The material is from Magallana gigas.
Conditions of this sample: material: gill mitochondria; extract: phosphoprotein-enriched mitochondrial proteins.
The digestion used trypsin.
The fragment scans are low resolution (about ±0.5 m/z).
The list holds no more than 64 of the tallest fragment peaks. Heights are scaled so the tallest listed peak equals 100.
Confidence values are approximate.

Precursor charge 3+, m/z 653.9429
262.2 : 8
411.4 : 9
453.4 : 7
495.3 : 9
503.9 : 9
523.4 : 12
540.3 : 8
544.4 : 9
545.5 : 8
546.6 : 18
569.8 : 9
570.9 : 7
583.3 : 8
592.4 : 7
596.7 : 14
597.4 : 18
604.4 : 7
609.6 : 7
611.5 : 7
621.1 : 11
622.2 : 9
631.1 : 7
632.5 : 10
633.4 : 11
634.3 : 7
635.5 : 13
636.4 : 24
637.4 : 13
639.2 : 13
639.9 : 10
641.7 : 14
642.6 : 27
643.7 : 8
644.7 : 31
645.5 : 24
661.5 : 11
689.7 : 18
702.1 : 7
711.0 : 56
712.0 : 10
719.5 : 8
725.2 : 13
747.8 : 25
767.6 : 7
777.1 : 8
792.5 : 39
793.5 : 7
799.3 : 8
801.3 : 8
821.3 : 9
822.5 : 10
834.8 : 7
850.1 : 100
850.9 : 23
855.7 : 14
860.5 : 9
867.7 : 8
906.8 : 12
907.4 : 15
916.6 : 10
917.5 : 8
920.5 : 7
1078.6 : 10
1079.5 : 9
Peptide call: FNDYVEWTDAHEYDR
Est. probability: 99%
Chemical formula: C88H114N22O30
Monoisotopic mass: 1958.8071 Da
Intensity explained: 34%
From protein: Phosphatase and actin regulator 1 (CGI_10024847, K1QQU6)
Taxon: Magallana gigas
Measured neutral mass: 1958.807 Da
Peaks accounted for:
719.5,y(5)
503.9,y(8)^2
596.7,y(9)^2
661.5,y(10)^2
711.0,y(11)^2
792.5,y(12)^2
850.1,y(13)^2
906.8,y(14)^2
262.2,b(2)
540.3,b(4)
639.2,b(5)
689.7,b(11)^2
621.1,b(10)^2 or b(5)-18